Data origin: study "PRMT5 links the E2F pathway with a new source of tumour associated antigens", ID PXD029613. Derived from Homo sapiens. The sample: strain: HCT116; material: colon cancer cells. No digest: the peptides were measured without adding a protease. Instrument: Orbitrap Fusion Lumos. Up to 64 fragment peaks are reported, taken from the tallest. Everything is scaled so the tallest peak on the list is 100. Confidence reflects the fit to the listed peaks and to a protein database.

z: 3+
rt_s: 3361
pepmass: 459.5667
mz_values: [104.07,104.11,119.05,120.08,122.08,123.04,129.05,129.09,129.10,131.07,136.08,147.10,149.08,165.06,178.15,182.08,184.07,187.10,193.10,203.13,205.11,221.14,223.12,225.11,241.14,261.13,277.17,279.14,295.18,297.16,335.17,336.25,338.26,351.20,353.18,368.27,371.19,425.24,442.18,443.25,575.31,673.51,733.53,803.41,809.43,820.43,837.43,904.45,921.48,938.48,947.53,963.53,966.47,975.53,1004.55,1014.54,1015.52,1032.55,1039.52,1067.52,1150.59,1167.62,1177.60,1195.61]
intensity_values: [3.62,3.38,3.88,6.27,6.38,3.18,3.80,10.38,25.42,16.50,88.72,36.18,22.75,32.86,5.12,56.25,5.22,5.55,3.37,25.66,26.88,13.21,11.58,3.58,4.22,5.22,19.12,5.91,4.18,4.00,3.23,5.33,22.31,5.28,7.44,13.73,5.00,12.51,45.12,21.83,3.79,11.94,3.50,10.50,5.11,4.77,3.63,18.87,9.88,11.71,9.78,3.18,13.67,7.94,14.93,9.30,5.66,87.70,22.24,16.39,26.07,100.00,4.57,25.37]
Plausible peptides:
  KTELERAFGYY (probable, 90%)
Precursor mass error: +0.8 ppm | Matched intensity: 40% | Bonds covered: 3 of 10 | Protein: Serine/arginine-rich splicing factor 3 (SRSF3, P84103) | Position in protein: 23-33 | Observed mass: 1375.678 Da
Ions assigned: 120.08: imm(F) | 136.08: imm(Y) | 182.08: y1 | 947.53: a8 | 975.53: b8 | 1004.55: a9 | 1014.54: b9-H2O | 1015.52: b9-NH3 | 1032.55: b9 | 1167.62: a10 | 1177.60: b10-H2O | 1195.61: b10